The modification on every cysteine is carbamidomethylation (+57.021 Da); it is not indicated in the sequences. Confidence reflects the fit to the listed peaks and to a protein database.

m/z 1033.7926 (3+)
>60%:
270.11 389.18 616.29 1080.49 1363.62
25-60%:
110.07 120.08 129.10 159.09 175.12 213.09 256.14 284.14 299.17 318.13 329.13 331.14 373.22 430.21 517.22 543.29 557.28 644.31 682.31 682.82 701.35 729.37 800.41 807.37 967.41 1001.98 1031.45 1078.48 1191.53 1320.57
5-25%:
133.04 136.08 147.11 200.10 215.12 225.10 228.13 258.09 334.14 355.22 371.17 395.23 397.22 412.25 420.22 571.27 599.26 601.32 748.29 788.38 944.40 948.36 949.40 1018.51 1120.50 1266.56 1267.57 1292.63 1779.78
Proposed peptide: KLMPCASCTAAEPDGFPWLCYSHSWK (prob. 0.99)
PTMs: only the fixed ones | Molecular formula: C138H199N35O39S4 | Mass error: +0.4 ppm | Precursor neutral mass: 3098.356 Da
What each peak is:
y1 147.11
y3 420.22
y4 557.28
y5 644.31
y6 807.37
y7 967.41
y8 1080.49
y9 1266.56
y10 1363.62
y10^2+ 682.31
y14 1779.78
b3 373.22
b6 701.35
b7 788.38
b10 1120.50
b11 1191.53
b12 1320.57
y1-H2O 129.10
y7-H2O 949.40
b3-H2O 355.22
b9-H2O 1031.45
internal PDG 270.11
internal PCA 329.13
internal PWL 397.22
immonium H 110.07
immonium F 120.08
immonium C(cam) 133.04
immonium Y 136.08
immonium W 159.09
y10^2+ iso1 682.82
y9 iso1 1267.57

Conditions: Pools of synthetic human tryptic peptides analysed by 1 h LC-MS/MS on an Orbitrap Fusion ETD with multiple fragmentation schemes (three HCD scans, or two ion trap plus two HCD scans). Conditions of this sample: run type: standard. Fragmented using HCD. The peptides are synthetic standards.